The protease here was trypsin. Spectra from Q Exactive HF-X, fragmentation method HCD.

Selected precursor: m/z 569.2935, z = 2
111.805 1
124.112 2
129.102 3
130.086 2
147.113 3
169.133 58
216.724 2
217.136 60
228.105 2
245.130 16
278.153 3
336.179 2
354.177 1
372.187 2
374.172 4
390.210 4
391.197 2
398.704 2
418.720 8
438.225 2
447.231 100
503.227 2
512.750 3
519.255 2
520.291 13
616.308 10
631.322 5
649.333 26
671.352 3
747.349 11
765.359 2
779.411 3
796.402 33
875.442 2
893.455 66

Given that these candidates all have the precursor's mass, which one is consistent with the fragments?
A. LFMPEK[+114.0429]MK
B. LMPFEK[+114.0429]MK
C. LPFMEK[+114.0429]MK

The answer is B. Matches among the b and y ions: 5 for A, 10 for B and 5 for C.

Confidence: 0.99
Labelled peaks: [(129.102, "y1-H2O+"), (130.086, "y1-NH3+"), (147.113, "y1+"), (217.136, "a2+"), (245.130, "b2+"), (278.153, "y2+"), (354.177, "EK[+114.0429]-H2O internal"), (372.187, "EK[+114.0429] internal"), (374.172, "PFE internal"), (398.704, "y5++"), (438.225, "y6-H2O++"), (447.231, "y6++"), (503.227, "EK[+114.0429]M internal"), (512.750, "y7++"), (519.255, "FEK[+114.0429] internal"), (520.291, "y3+"), (616.308, "PFEK[+114.0429] internal"), (631.322, "y4-H2O+"), (649.333, "y4+"), (747.349, "PFEK[+114.0429]M internal"), (796.402, "y5+"), (875.442, "y6-H2O+"), (893.455, "y6+")]